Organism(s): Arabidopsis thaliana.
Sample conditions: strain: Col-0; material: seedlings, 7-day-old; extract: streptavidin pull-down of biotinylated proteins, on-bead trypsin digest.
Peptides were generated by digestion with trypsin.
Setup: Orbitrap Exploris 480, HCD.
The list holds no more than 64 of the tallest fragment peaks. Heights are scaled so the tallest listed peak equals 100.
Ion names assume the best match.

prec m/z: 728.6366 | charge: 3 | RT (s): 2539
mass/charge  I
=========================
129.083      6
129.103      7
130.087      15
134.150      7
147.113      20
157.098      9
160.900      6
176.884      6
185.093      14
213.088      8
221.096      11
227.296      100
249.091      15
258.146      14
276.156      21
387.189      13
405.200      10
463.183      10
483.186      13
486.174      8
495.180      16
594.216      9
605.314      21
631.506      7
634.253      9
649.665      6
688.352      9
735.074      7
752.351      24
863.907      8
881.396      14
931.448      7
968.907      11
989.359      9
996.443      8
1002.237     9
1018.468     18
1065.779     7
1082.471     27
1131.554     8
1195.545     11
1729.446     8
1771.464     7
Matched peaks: [(147.113, "y1"), (276.156, "y2"), (405.200, "y3"), (605.314, "y5"), (752.351, "y6"), (881.396, "y7"), (1082.471, "y9"), (1195.545, "y10"), (249.091, "b2"), (594.216, "b5"), (989.359, "b8"), (495.180, "b8++"), (129.103, "y1-H2O"), (130.087, "y1-NH3"), (258.146, "y2-H2O"), (387.189, "y3-H2O"), (688.352, "y6-CH4SO"), (1018.468, "y9-CH4SO"), (1131.554, "y10-CH4SO"), (185.093, "b2-CH4SO"), (486.174, "b8-H2O++"), (221.096, "a2"), (483.186, "internal EESH")]
Proposed sequence: M[+15.9949]TEESHEELSNEM[+15.9949]SLEEK, probability 99%
Bond coverage: 10 of 17
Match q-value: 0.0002
Precursor neutral mass: 2182.888 Da